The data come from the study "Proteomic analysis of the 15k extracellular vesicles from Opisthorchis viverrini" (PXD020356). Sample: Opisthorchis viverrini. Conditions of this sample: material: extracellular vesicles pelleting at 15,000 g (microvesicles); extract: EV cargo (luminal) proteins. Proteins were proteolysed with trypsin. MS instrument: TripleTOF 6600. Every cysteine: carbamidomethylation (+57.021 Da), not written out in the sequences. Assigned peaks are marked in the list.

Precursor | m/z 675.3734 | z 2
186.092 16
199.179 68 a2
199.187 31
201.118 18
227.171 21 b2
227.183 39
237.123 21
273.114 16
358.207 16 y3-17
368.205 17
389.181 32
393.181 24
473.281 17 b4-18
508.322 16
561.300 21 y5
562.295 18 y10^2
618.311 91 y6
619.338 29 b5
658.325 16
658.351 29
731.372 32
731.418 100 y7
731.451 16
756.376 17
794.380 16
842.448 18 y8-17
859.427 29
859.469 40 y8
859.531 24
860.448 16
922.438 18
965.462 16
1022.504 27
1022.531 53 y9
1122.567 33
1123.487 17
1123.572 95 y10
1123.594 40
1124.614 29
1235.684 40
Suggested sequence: IITYQIGGELSR
Confidence: 99%
Close rivals: -
Modifications: none
Calculated mass: 1348.7351 Da
Matched intensity: 48%
Species: Opisthorchis viverrini
Measured neutral mass: 1348.732 Da